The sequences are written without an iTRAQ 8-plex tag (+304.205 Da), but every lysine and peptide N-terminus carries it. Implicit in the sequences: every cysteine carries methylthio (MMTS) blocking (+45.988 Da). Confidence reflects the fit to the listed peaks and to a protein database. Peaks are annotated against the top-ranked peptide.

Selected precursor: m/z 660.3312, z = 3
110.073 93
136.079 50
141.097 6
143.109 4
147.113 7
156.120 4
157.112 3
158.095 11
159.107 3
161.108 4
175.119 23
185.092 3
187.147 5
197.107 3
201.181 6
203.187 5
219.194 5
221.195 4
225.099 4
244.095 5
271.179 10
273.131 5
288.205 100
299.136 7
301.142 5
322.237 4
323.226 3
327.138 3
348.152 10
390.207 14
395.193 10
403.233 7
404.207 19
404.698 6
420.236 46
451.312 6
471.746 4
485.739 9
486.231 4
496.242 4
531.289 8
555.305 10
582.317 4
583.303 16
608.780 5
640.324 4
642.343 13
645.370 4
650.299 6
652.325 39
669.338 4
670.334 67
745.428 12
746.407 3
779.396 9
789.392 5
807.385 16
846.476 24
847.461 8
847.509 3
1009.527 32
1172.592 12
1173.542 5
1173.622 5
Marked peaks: 175.119 -> y(1) +R | 288.205 -> y(2) +L | 403.233 -> y(3) +D | 531.289 -> y(4) +Q | 745.428 -> y(6) +TI | 846.476 -> y(7) +T | 1009.527 -> y(8) +Y | 1172.592 -> y(9) +Y | 420.236 -> b(1) +D | 583.303 -> b(2) +Y | 670.334 -> b(3) +S | 807.385 -> b(4) +H | 404.207 -> b(4)++ | 485.739 -> b(5)++ +Y | 158.095 -> y(1)-NH3 | 271.179 -> y(2)-NH3 | 652.325 -> b(3)-H2O | 789.392 -> b(4)-H2O | 395.193 -> b(4)-H2O++ | 608.780 -> b(7)-H2O++ | 555.305 -> a(2) | 642.343 -> a(3) | 779.396 -> a(4) | 225.099 -> internal-SH | 244.095 -> internal-QD | 110.073 -> immonium H | 136.079 -> immonium Y
Rank 1: DYSHYYTTIQDLR
Probability: 0.99
PTMs: only the fixed ones
Theoretical neutral mass: 1977.9739 Da
Intensity explained: 78%
Backbone bonds with an ion: 11 of 12
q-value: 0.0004
Protein match: Keratin, type I cytoskeletal 19 (KRT19, P08727)
Species: Homo sapiens
Observed mass: 1977.972 Da
Stretches of unproven order: T8-I9

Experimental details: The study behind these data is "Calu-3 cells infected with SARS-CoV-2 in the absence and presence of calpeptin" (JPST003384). The origin of the sample is Homo sapiens. The study examines how the proteome of the human lung adenocarcinoma cell line Calu-3 changes on SARS-CoV-2 infection. Infection was done with and without calpeptin, a cysteine protease inhibitor that acts on the viral protease Mpro and on host cathepsin L and calpain. Each sample was fractionated, apparently by cation exchange, and the fractions were analysed by LC-MS/MS. Experimental condition: strain: Calu-3; material: cells. Protease used: trypsin. Acquisition instrument: TripleTOF 5600.